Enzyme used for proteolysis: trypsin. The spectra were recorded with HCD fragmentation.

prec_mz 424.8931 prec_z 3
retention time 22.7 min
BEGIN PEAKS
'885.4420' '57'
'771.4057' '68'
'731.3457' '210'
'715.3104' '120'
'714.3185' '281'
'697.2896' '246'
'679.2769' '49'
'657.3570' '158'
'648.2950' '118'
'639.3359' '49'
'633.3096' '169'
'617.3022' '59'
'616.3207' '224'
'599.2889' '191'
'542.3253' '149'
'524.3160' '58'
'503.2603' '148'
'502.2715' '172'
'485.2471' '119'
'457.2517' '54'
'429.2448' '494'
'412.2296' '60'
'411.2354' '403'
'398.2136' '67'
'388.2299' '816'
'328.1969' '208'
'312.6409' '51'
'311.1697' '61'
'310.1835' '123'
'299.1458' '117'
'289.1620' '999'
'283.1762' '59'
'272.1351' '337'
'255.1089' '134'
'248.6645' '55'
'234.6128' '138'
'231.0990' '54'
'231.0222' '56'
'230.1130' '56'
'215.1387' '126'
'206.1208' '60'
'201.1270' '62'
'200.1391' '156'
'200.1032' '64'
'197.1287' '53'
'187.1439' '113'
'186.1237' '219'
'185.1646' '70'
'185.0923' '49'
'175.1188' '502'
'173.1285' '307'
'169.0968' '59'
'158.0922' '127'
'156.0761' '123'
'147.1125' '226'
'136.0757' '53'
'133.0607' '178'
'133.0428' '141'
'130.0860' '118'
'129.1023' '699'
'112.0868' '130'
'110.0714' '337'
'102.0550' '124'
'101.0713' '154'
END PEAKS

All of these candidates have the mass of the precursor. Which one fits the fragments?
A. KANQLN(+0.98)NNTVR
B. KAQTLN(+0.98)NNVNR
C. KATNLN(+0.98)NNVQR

Final answer: B, KAQTLN(+0.98)NNVNR.

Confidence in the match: 95%
What each peak is:
* 101.0713 = Q immonium
* 112.0868 = R-NH3 immonium
* 158.0922 = y1-NH3
* 175.1188 = y1
* 187.1439 = int(TL-CO)
* 197.1287 = int(TL-H2O)
* 200.1032 = int(AQ)
* 200.1391 = b2
* 206.1208 = b4-H2O++
* 215.1387 = int(TL)
* 230.1130 = int(QT)
* 272.1351 = y2-NH3
* 289.1620 = y2
* 310.1835 = b3-H2O
* 311.1697 = b3-NH3
* 328.1969 = b3
* 388.2299 = y3
* 411.2354 = b4-H2O
* 429.2448 = b4
* 485.2471 = y4-NH3
* 502.2715 = y4
* 524.3160 = b5-H2O
* 542.3253 = b5
* 599.2889 = y5-NH3
* 616.3207 = y5
* 657.3570 = b6
* 714.3185 = y6-NH3
* 731.3457 = y6
* 771.4057 = b7
* 885.4420 = b8